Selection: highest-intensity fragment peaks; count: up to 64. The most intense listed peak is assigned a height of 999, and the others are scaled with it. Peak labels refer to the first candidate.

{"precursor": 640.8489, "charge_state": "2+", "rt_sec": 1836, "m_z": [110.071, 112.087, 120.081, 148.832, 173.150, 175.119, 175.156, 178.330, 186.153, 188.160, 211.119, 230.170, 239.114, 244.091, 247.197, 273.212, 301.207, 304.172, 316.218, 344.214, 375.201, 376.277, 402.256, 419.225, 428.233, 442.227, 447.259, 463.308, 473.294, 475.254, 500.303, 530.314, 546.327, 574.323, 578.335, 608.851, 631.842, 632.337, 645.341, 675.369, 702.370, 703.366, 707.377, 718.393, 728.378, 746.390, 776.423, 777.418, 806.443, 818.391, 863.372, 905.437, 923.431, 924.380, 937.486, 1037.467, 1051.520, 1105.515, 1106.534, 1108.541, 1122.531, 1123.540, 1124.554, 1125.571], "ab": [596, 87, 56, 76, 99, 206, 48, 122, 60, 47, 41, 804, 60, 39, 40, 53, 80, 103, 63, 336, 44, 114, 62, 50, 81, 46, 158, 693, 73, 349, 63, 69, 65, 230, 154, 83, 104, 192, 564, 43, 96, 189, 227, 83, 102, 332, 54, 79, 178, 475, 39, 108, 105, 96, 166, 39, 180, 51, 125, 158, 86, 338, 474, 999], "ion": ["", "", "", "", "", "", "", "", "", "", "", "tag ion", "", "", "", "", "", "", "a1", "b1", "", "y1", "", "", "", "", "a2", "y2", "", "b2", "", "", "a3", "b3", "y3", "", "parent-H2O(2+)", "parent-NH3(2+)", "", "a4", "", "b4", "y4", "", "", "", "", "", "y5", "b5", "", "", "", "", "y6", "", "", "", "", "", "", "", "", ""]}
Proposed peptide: (tmt)-NMVEDSK(tmt)
Certainty: near certain
Precursor error: -1.2 ppm
Explained intensity: 41%
Backbone bonds with an ion: 6 of 6
Organism: Homo sapiens
Measured neutral mass: 1279.683 Da
Stretches of unproven order: none

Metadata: Material from Homo sapiens was analysed. Experimental condition: material: cultured cells. The proteins were cleaved with trypsin. Which instrument and fragmentation? Orbitrap Fusion Lumos and HCD.